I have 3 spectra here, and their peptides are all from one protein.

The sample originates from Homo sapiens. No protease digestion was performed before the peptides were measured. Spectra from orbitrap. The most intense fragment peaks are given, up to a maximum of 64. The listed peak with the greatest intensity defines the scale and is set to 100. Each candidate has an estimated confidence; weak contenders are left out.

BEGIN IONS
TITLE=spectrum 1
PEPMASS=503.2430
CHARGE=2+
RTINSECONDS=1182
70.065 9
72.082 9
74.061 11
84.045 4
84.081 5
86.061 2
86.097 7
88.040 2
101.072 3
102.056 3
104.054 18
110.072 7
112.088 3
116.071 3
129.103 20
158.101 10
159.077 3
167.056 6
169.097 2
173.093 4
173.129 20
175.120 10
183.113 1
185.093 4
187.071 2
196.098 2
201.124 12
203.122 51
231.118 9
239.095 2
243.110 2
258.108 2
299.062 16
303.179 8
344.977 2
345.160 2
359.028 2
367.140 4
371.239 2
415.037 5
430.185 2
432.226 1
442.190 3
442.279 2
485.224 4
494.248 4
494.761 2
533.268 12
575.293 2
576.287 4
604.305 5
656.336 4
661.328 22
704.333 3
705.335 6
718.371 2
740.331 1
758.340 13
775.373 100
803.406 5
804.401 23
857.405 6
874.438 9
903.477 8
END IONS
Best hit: MVNGATEQR (confident, 99%)
Assignments:
y1 175.120
y2 303.179
y3 432.226
y4 533.268
y5 604.305
y6 661.328
y7 775.373
y8 874.438
b2 231.118
b3 345.160
y7-NH3 758.340
y8-NH3 857.405
a2 203.122
AT internal 173.093
NGA internal 243.110
EQ internal 258.108
immonium V 72.082
immonium T 74.061
immonium E-H2O 84.045
immonium Q 101.072
immonium E 102.056
immonium M 104.054
immonium R-NH3 112.088

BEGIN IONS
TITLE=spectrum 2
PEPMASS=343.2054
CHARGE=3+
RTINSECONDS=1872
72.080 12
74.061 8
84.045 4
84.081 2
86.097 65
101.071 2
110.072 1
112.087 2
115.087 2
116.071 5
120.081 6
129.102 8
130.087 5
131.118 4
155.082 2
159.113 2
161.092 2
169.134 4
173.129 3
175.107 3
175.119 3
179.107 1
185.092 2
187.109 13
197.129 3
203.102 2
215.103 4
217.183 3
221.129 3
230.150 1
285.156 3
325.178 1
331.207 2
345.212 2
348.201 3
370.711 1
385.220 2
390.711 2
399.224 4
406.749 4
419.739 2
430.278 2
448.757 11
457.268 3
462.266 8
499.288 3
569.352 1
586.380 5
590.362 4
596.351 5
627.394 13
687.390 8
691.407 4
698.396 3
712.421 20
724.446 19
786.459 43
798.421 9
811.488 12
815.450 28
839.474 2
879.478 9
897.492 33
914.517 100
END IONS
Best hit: IQAERVRGV (confident, 99%)
Assignments:
y2 175.107
y3 331.207
y4 430.278
y5 586.380
y7 786.459
y8 914.517
y5-NH3 569.352
y6-NH3 698.396
y7-NH3++ 385.220
y8-NH3 897.492
y8-H2O++ 448.757
immonium V 72.080
immonium E-H2O 84.045
immonium L/I 86.097
immonium Q 101.071
immonium R-NH3 112.087

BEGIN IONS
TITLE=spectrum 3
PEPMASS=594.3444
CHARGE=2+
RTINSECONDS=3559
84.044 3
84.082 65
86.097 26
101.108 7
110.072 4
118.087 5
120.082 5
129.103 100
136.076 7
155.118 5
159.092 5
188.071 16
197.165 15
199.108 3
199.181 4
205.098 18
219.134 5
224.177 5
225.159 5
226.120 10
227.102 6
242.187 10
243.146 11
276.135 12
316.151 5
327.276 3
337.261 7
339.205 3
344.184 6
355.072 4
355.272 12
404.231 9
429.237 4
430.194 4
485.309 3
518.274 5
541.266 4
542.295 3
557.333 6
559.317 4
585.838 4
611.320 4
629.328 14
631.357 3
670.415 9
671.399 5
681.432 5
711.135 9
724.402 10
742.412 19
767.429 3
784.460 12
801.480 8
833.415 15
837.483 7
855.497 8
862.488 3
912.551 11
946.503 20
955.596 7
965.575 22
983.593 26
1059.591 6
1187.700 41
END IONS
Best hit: KLISDINKAW (confident, 99%)
Assignments:
y1 205.098
y2 276.135
y3 404.231
y4 518.274
y5 631.357
y7 833.415
y8 946.503
y9 1059.591
b2 242.187
b3 355.272
b5 557.333
b6 670.415
b7 784.460
b8 912.551
b9 983.593
b2-H2O 224.177
b2-NH3 225.159
b3-H2O 337.261
b7-NH3 767.429
b9-H2O 965.575
a1 101.108
a3 327.276
a9 955.596
ISD internal 316.151
LISD internal 429.237
SDIN internal 430.194
immonium K-NH3 84.082
immonium L/I 86.097
immonium W 159.092

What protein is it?
Spectrin beta chain, non-erythrocytic 1 (SPTBN1, Q01082).